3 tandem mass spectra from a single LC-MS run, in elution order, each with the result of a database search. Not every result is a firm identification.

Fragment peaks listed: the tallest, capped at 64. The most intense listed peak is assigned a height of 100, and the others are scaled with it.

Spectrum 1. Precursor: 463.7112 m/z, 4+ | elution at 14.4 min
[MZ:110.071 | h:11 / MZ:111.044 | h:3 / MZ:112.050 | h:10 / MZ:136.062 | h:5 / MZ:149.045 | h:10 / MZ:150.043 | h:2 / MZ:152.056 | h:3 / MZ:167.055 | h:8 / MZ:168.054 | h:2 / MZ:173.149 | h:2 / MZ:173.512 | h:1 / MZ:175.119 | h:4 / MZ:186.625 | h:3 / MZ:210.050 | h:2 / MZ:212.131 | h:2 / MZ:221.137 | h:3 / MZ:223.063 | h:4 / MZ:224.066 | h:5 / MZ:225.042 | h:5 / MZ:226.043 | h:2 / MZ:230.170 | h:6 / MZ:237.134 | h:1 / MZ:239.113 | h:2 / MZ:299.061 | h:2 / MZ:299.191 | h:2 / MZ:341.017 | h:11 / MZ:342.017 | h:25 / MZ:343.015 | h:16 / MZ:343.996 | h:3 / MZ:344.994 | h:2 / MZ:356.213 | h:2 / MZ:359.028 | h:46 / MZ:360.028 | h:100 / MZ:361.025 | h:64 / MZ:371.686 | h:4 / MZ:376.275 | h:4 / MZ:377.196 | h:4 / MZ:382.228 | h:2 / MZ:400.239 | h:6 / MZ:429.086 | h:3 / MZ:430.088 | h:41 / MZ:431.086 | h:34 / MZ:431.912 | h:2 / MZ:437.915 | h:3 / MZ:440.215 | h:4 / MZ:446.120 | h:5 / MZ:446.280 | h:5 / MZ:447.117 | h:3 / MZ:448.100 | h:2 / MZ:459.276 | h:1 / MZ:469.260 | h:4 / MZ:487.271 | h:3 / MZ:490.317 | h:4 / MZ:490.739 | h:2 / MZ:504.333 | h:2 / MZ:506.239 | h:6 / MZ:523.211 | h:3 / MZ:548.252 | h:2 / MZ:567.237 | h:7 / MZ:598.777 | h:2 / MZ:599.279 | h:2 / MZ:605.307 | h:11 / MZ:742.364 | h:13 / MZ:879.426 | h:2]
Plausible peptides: {"[TMT6plex]-S[Phospho]TSATDTHHVEMAR": 0.70, "[TMT6plex]-ST[Phospho]SATDTHHVEMAR": 0.10, "something else": 0.20}
The site of the modification is ambiguous.
Neutral mass: 1850.816 Da
Peak annotations for the leading candidate:
[MZ:110.071 | h:11 | assignment:Imm-H / MZ:111.044 | h:3 | assignment:unassigned / MZ:112.050 | h:10 | assignment:unassigned / MZ:136.062 | h:5 | assignment:unassigned / MZ:149.045 | h:10 | assignment:unassigned / MZ:150.043 | h:2 | assignment:unassigned / MZ:152.056 | h:3 | assignment:unassigned / MZ:167.055 | h:8 | assignment:unassigned / MZ:168.054 | h:2 | assignment:unassigned / MZ:173.149 | h:2 | assignment:unassigned / MZ:173.512 | h:1 | assignment:unassigned / MZ:175.119 | h:4 | assignment:y_1 / MZ:186.625 | h:3 | assignment:unassigned / MZ:210.050 | h:2 | assignment:unassigned / MZ:212.131 | h:2 | assignment:unassigned / MZ:221.137 | h:3 | assignment:unassigned / MZ:223.063 | h:4 | assignment:unassigned / MZ:224.066 | h:5 | assignment:unassigned / MZ:225.042 | h:5 | assignment:unassigned / MZ:226.043 | h:2 | assignment:unassigned / MZ:230.170 | h:6 | assignment:whole tag / MZ:237.134 | h:1 | assignment:unassigned / MZ:239.113 | h:2 | assignment:unassigned / MZ:299.061 | h:2 | assignment:unassigned / MZ:299.191 | h:2 | assignment:unassigned / MZ:341.017 | h:11 | assignment:unassigned / MZ:342.017 | h:25 | assignment:unassigned / MZ:343.015 | h:16 | assignment:unassigned / MZ:343.996 | h:3 | assignment:unassigned / MZ:344.994 | h:2 | assignment:unassigned / MZ:356.213 | h:2 | assignment:unassigned / MZ:359.028 | h:46 | assignment:unassigned / MZ:360.028 | h:100 | assignment:unassigned / MZ:361.025 | h:64 | assignment:unassigned / MZ:371.686 | h:4 | assignment:y_6^2+ / MZ:376.275 | h:4 | assignment:unassigned / MZ:377.196 | h:4 | assignment:y_3 / MZ:382.228 | h:2 | assignment:unassigned / MZ:400.239 | h:6 | assignment:b_2-H3PO4 / MZ:429.086 | h:3 | assignment:unassigned / MZ:430.088 | h:41 | assignment:unassigned / MZ:431.086 | h:34 | assignment:unassigned / MZ:431.912 | h:2 | assignment:unassigned / MZ:437.915 | h:3 | assignment:unassigned / MZ:440.215 | h:4 | assignment:y_7^2+ / MZ:446.120 | h:5 | assignment:unassigned / MZ:446.280 | h:5 | assignment:unassigned / MZ:447.117 | h:3 | assignment:unassigned / MZ:448.100 | h:2 | assignment:unassigned / MZ:459.276 | h:1 | assignment:unassigned / MZ:469.260 | h:4 | assignment:unassigned / MZ:487.271 | h:3 | assignment:b_3-H3PO4 / MZ:490.317 | h:4 | assignment:unassigned / MZ:490.739 | h:2 | assignment:y_8^2+ / MZ:504.333 | h:2 | assignment:unassigned / MZ:506.239 | h:6 | assignment:y_4 / MZ:523.211 | h:3 | assignment:unassigned / MZ:548.252 | h:2 | assignment:y_9^2+ / MZ:567.237 | h:7 | assignment:b_3-H2O / MZ:598.777 | h:2 | assignment:y_10^2+ / MZ:599.279 | h:2 | assignment:y_10^2+ isotope / MZ:605.307 | h:11 | assignment:y_5 / MZ:742.364 | h:13 | assignment:y_6 / MZ:879.426 | h:2 | assignment:y_7]

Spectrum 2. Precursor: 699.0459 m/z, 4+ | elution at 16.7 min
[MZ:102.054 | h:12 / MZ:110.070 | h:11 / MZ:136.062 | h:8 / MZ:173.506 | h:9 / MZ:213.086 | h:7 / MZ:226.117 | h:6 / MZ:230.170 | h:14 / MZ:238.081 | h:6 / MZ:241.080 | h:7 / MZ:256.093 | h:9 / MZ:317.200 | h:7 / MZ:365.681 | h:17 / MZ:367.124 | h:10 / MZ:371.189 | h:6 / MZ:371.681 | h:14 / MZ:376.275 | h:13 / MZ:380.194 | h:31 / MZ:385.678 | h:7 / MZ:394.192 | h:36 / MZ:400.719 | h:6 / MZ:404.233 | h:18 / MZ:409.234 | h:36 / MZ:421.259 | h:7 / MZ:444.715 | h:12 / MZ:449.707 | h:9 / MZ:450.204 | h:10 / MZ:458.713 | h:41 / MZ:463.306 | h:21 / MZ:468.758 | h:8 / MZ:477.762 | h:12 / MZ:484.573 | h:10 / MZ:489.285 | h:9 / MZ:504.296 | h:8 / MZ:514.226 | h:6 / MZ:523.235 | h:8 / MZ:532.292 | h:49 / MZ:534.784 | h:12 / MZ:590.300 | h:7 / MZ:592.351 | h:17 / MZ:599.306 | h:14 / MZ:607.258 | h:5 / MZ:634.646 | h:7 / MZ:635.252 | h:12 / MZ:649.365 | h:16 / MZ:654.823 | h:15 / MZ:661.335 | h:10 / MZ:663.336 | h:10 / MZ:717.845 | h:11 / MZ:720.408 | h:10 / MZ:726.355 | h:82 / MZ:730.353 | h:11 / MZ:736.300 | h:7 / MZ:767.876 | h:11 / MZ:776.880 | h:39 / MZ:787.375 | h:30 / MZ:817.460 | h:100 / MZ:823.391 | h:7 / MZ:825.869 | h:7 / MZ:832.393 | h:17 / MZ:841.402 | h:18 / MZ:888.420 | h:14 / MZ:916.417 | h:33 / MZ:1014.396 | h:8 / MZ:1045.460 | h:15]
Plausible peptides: {"[TMT6plex]-SSQES[Phospho]GEETGS[Phospho]QENHPQESK[TMT6plex]": 0.98}
PTMs: a TMT 6/10/11-plex tag on the N-terminus, phosphorylation on S5, phosphorylation on S11 and a TMT 6/10/11-plex tag on K20; Elemental formula: C100[13C]8H173N29[15N]2O51P2; Neutral mass: 2792.154 Da
Peak annotations:
[MZ:102.054 | h:12 | assignment:Imm-E / MZ:110.070 | h:11 | assignment:Imm-H / MZ:136.062 | h:8 | assignment:unassigned / MZ:173.506 | h:9 | assignment:unassigned / MZ:213.086 | h:7 | assignment:unassigned / MZ:226.117 | h:6 | assignment:PQ internal / MZ:230.170 | h:14 | assignment:whole tag / MZ:238.081 | h:6 | assignment:unassigned / MZ:241.080 | h:7 | assignment:unassigned / MZ:256.093 | h:9 | assignment:unassigned / MZ:317.200 | h:7 | assignment:b_1 / MZ:365.681 | h:17 | assignment:unassigned / MZ:367.124 | h:10 | assignment:unassigned / MZ:371.189 | h:6 | assignment:unassigned / MZ:371.681 | h:14 | assignment:unassigned / MZ:376.275 | h:13 | assignment:y_1 / MZ:380.194 | h:31 | assignment:unassigned / MZ:385.678 | h:7 | assignment:unassigned / MZ:394.192 | h:36 | assignment:unassigned / MZ:400.719 | h:6 | assignment:y_5-NH3^2+ / MZ:404.233 | h:18 | assignment:b_2 / MZ:409.234 | h:36 | assignment:y_5^2+ / MZ:421.259 | h:7 | assignment:unassigned / MZ:444.715 | h:12 | assignment:unassigned / MZ:449.707 | h:9 | assignment:unassigned / MZ:450.204 | h:10 | assignment:unassigned / MZ:458.713 | h:41 | assignment:unassigned / MZ:463.306 | h:21 | assignment:y_2 / MZ:468.758 | h:8 | assignment:y_6-H2O^2+ / MZ:477.762 | h:12 | assignment:y_6^2+ / MZ:484.573 | h:10 | assignment:unassigned / MZ:489.285 | h:9 | assignment:unassigned / MZ:504.296 | h:8 | assignment:a_3 / MZ:514.226 | h:6 | assignment:unassigned / MZ:523.235 | h:8 | assignment:unassigned / MZ:532.292 | h:49 | assignment:b_3 / MZ:534.784 | h:12 | assignment:y_7^2+ / MZ:590.300 | h:7 | assignment:y_8-H2O^2+ / MZ:592.351 | h:17 | assignment:y_3 / MZ:599.306 | h:14 | assignment:y_8^2+ / MZ:607.258 | h:5 | assignment:unassigned / MZ:634.646 | h:7 | assignment:unassigned / MZ:635.252 | h:12 | assignment:unassigned / MZ:649.365 | h:16 | assignment:unassigned / MZ:654.823 | h:15 | assignment:y_9-NH3^2+ / MZ:661.335 | h:10 | assignment:b_4 / MZ:663.336 | h:10 | assignment:y_9^2+ / MZ:717.845 | h:11 | assignment:unassigned / MZ:720.408 | h:10 | assignment:y_4 / MZ:726.355 | h:82 | assignment:y_11-H3PO4^2+ / MZ:730.353 | h:11 | assignment:b_5-H3PO4 / MZ:736.300 | h:7 | assignment:unassigned / MZ:767.876 | h:11 | assignment:unassigned / MZ:776.880 | h:39 | assignment:y_12-H3PO4^2+ / MZ:787.375 | h:30 | assignment:b_6-H3PO4 / MZ:817.460 | h:100 | assignment:y_5 / MZ:823.391 | h:7 | assignment:unassigned / MZ:825.869 | h:7 | assignment:y_12^2+ / MZ:832.393 | h:17 | assignment:unassigned / MZ:841.402 | h:18 | assignment:y_13-H3PO4^2+ / MZ:888.420 | h:14 | assignment:unassigned / MZ:916.417 | h:33 | assignment:b_7-H3PO4 / MZ:1014.396 | h:8 | assignment:b_7 / MZ:1045.460 | h:15 | assignment:b_8-H3PO4]

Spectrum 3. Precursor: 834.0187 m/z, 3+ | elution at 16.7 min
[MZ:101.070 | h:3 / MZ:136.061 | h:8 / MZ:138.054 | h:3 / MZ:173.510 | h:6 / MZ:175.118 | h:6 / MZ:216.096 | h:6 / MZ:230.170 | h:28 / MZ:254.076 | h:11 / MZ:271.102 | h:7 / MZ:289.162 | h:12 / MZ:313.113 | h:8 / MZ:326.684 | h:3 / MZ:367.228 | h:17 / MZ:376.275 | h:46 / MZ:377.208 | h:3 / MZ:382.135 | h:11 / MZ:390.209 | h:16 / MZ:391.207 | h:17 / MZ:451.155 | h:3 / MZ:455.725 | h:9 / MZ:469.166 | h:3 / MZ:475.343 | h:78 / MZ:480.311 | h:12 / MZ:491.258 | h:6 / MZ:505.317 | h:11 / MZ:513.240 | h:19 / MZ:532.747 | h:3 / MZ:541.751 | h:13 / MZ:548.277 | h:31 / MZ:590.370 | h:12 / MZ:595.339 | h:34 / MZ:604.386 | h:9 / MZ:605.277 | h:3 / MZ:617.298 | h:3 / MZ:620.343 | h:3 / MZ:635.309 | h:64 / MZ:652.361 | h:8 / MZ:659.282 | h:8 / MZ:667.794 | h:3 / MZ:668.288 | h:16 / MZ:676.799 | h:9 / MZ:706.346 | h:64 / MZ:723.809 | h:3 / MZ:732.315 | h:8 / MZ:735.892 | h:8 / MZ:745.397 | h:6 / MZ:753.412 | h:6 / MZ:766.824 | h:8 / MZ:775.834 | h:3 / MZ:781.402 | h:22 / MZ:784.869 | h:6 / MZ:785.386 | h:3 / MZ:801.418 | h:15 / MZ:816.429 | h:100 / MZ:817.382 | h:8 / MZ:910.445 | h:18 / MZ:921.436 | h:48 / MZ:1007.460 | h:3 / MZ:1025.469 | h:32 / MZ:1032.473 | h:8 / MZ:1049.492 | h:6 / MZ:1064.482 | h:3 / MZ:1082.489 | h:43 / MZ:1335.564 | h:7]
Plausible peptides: {"[TMT6plex]-HLDGEEDGSS[Phospho]DQSQASGTTGGR": 0.80, "[TMT6plex]-HLDGEEDGS[Phospho]SDQSQASGTTGGR": 0.20}
The site of the modification is ambiguous.
Neutral mass: 2499.034 Da
Peak annotations for the leading candidate:
[MZ:101.070 | h:3 | assignment:Imm-Q / MZ:136.061 | h:8 | assignment:unassigned / MZ:138.054 | h:3 | assignment:unassigned / MZ:173.510 | h:6 | assignment:unassigned / MZ:175.118 | h:6 | assignment:y_1 / MZ:216.096 | h:6 | assignment:QS internal / MZ:230.170 | h:28 | assignment:whole tag / MZ:254.076 | h:11 | assignment:unassigned / MZ:271.102 | h:7 | assignment:unassigned / MZ:289.162 | h:12 | assignment:y_3 / MZ:313.113 | h:8 | assignment:unassigned / MZ:326.684 | h:3 | assignment:b_4^2+ / MZ:367.228 | h:17 | assignment:b_1 / MZ:376.275 | h:46 | assignment:unassigned / MZ:377.208 | h:3 | assignment:unassigned / MZ:382.135 | h:11 | assignment:unassigned / MZ:390.209 | h:16 | assignment:y_4 / MZ:391.207 | h:17 | assignment:b_5^2+ / MZ:451.155 | h:3 | assignment:unassigned / MZ:455.725 | h:9 | assignment:b_6^2+ / MZ:469.166 | h:3 | assignment:unassigned / MZ:475.343 | h:78 | assignment:unassigned / MZ:480.311 | h:12 | assignment:b_2 / MZ:491.258 | h:6 | assignment:y_5 / MZ:505.317 | h:11 | assignment:unassigned / MZ:513.240 | h:19 | assignment:b_7^2+ / MZ:532.747 | h:3 | assignment:b_8-H2O^2+ / MZ:541.751 | h:13 | assignment:b_8^2+ / MZ:548.277 | h:31 | assignment:y_6 / MZ:590.370 | h:12 | assignment:unassigned / MZ:595.339 | h:34 | assignment:b_3 / MZ:604.386 | h:9 | assignment:unassigned / MZ:605.277 | h:3 | assignment:unassigned / MZ:617.298 | h:3 | assignment:y_7-H2O / MZ:620.343 | h:3 | assignment:unassigned / MZ:635.309 | h:64 | assignment:y_7 / MZ:652.361 | h:8 | assignment:b_4 / MZ:659.282 | h:8 | assignment:unassigned / MZ:667.794 | h:3 | assignment:unassigned / MZ:668.288 | h:16 | assignment:unassigned / MZ:676.799 | h:9 | assignment:unassigned / MZ:706.346 | h:64 | assignment:y_8 / MZ:723.809 | h:3 | assignment:unassigned / MZ:732.315 | h:8 | assignment:unassigned / MZ:735.892 | h:8 | assignment:unassigned / MZ:745.397 | h:6 | assignment:unassigned / MZ:753.412 | h:6 | assignment:a_5 / MZ:766.824 | h:8 | assignment:unassigned / MZ:775.834 | h:3 | assignment:unassigned / MZ:781.402 | h:22 | assignment:b_5 / MZ:784.869 | h:6 | assignment:unassigned / MZ:785.386 | h:3 | assignment:unassigned / MZ:801.418 | h:15 | assignment:unassigned / MZ:816.429 | h:100 | assignment:unassigned / MZ:817.382 | h:8 | assignment:y_9-NH3 / MZ:910.445 | h:18 | assignment:b_6 / MZ:921.436 | h:48 | assignment:y_10 / MZ:1007.460 | h:3 | assignment:b_7-H2O / MZ:1025.469 | h:32 | assignment:b_7 / MZ:1032.473 | h:8 | assignment:y_11-NH3 / MZ:1049.492 | h:6 | assignment:y_11 / MZ:1064.482 | h:3 | assignment:b_8-H2O / MZ:1082.489 | h:43 | assignment:b_8 / MZ:1335.564 | h:7 | assignment:unassigned]

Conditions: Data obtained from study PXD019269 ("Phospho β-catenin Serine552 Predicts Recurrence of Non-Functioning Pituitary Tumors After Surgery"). Taxon: Homo sapiens. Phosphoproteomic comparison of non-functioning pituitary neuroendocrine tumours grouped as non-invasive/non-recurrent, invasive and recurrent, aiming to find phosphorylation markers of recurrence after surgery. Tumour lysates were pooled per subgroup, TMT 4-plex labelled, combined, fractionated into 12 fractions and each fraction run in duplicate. SDS lysis of frozen tumour tissue, pooling per subgroup, trypsin digestion, TMT 4-plex labelling, basic pH RP fractionation into 12 fractions, TiO2 phosphopeptide enrichment; nanoLC-MS/MS on Orbitrap Fusion/Velos, HCD, data-dependent. The sample: material: pituitary tumour tissue; clinical group: non-functioning pituitary tumour; extract: TiO2 phosphopeptide enrichment; tmt channels: non-invasive/non-recurrent (126), invasive (127, 129), recurrent (130); fraction: bRPLC fraction 12. Protease: trypsin. Ions fragmented via HCD.